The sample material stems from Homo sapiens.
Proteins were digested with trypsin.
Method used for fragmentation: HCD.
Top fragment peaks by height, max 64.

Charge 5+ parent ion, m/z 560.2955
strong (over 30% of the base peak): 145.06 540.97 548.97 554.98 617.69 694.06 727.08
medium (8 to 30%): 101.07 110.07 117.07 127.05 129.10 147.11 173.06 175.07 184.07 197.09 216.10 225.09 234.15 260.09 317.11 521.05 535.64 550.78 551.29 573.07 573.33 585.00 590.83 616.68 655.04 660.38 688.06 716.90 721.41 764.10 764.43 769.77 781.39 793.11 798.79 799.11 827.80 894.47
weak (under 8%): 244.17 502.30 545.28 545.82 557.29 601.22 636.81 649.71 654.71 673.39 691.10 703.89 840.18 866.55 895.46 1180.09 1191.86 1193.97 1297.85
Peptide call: GSGDSSQVTQVSPQRIALRLRPDDSK, 90%
Modified residues: none | Elemental formula: C115H197N39O42 | Monoisotopic mass: 2796.4478 Da | Explained intensity: 42% | Backbone bonds with an ion: 10 of 25 | From protein: Integrin beta-3 (ITGB3, P05106) | Residues: 99-124 | Species: Homo sapiens
Ions assigned: 101.07 (immonium Q), 117.07 (a2+), 127.05 (b2-H2O+), 129.10 (y1-H2O+), 145.06 (b2+), 147.11 (y1+), 184.07 (b3-H2O+), 234.15 (y2+), 260.09 (SGD internal), 317.11 (b4+), 601.22 (b7-H2O+), 617.69 (y16+++), 660.38 (y17+++), 694.06 (y18+++), 727.08 (y19+++), 769.77 (y20+++), 798.79 (y21+++), 827.80 (y22+++)